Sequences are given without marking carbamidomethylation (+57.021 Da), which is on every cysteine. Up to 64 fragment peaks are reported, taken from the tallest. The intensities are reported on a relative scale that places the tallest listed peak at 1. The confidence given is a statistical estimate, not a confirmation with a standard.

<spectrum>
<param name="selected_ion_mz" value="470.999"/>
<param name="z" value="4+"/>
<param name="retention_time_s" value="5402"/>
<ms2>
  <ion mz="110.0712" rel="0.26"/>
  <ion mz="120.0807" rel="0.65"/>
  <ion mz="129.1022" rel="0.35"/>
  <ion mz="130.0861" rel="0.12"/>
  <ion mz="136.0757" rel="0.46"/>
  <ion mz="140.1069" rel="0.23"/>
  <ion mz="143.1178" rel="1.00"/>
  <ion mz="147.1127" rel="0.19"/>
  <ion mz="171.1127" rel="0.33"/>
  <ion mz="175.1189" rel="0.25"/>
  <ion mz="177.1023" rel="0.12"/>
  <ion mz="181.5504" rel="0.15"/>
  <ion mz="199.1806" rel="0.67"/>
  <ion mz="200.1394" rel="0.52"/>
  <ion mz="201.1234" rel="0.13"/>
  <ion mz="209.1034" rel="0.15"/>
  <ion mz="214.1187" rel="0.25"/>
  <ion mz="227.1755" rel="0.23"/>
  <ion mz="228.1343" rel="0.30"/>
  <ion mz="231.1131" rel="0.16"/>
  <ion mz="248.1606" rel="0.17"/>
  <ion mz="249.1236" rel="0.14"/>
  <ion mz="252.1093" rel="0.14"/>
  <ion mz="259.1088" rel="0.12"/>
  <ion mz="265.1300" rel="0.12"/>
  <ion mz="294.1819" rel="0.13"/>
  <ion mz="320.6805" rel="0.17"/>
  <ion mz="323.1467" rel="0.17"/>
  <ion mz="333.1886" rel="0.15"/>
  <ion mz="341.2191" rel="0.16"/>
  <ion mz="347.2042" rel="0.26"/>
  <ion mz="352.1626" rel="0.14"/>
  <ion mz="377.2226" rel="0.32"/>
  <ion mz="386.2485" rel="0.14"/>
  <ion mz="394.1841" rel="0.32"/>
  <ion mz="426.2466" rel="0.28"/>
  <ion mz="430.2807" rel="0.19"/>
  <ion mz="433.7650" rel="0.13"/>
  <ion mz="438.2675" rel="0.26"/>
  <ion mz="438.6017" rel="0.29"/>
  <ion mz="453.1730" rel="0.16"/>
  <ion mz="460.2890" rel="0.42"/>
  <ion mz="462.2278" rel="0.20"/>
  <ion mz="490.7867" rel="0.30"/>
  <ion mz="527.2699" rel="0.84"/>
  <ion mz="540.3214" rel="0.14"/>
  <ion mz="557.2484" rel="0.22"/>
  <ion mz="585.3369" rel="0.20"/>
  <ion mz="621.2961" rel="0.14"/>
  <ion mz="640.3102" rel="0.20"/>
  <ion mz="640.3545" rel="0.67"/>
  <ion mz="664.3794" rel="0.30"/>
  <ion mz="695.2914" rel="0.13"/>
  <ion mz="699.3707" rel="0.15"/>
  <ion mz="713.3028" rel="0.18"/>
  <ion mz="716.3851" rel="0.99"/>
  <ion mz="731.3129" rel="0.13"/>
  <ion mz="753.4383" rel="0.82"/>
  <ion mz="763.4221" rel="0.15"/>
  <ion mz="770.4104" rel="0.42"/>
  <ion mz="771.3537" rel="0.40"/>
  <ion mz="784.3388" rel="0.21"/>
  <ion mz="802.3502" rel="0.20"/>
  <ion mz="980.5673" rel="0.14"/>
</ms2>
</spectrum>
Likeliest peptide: GGHAAYSSAVNILLGHGTR
How sure: 99%
Mods: none
Calculated monoisotopic mass: 1879.9653 Da
Intensity explained: 35%
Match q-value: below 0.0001
Protein match: NPC intracellular cholesterol transporter 1 (NPC1, O15118)
Precursor neutral mass: 1879.967 Da
Stretches of unproven order: G1-H3, G15-H16, G17-T18
What each peak is: immonium H 110.0712; immonium Y 136.0757; y1 175.1189; b3 252.1093; y6++ 320.6805; b4 323.1467; y3 333.1886; internal NIL 341.2191; y7++ 377.2226; b5 394.1841; y8++ 433.7650; y9++ 490.7867; y5 527.2699; y10++ 540.3214; b6 557.2484; y6 640.3545; b8-H2O 713.3028; b8 731.3129; y7 753.4383; b9-H2O 784.3388; b9 802.3502; y9 980.5673

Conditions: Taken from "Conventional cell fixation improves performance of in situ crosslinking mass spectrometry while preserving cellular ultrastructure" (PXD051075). Species listed for the study: Escherichia coli and Homo sapiens. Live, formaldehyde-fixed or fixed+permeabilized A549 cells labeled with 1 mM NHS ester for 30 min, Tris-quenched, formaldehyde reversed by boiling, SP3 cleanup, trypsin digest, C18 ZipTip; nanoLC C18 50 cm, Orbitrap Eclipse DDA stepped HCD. Recorded for this sample: strain: A549; material: cells; treatment: 4% formaldehyde fixation; dose: 1 mM labeling reagent; time: 30 min labeling; medium: Ham's F-12K with 10% FBS. The sample was digested using trypsin. Fragmentation by HCD; spectra measured on Orbitrap Eclipse.